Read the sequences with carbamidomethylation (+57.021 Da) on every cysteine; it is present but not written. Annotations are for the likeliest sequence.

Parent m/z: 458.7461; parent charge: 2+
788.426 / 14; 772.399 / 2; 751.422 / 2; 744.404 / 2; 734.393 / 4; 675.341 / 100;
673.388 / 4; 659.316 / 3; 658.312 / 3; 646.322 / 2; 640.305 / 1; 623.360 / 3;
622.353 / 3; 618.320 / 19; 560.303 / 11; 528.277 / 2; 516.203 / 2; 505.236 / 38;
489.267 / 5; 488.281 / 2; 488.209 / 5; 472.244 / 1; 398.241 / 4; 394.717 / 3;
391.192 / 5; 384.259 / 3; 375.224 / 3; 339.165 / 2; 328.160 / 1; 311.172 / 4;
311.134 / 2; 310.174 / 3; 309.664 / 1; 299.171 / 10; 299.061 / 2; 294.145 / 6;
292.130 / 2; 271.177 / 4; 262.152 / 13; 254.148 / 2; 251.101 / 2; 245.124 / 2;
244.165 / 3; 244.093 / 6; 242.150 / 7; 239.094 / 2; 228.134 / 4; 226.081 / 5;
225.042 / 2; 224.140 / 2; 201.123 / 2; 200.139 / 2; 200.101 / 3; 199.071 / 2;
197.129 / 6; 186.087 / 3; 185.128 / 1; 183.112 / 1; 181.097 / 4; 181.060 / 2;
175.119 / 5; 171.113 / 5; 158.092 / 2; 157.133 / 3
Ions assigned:
ion	m/z
AL-CO internal	157.133
y1-NH3	158.092
LG internal	171.113
y1	175.119
AL internal	185.128
IN-CO internal	200.139
b3-H2O	224.140
IN internal	228.134
b3	242.150
y2-NH3	245.124
y2	262.152
a4	271.177
b4	299.171
y5²⁺	309.664
y3	391.192
y7²⁺	394.717
LGIN internal	398.241
y4-NH3	488.209
y4	505.236
y5	618.320
y6-NH3	658.312
y6	675.341
y7	788.426
First choice: GALGINESR
Confidence: high
Error: +0.3 ppm; Intensity explained: 68%; Cleavages seen: 7 of 8; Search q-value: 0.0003; Order not shown by the fragments: G1-A2
Likely co-fragmented peptide: ENIANLDK, 2+, precursor 458.74. Ions: b2 244.093, y3 375.224, y4 489.267, y5 560.303, y6 673.388

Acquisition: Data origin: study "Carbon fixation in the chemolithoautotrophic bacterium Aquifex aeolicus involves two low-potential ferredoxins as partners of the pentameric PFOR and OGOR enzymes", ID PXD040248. The specimen is from Aquifex aeolicus. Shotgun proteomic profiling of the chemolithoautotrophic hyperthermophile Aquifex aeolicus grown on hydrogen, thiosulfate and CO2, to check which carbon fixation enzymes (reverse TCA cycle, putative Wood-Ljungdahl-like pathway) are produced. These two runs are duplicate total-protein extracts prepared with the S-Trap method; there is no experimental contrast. The sample: strain: VF5; material: cells; medium: SME mineral medium with thiosulfate under H2/CO2; time: late exponential phase; extract: total protein extract (5% SDS), S-Trap digestion. The proteins were cleaved with trypsin. MS2 spectra: HCD, acquired on Q Exactive.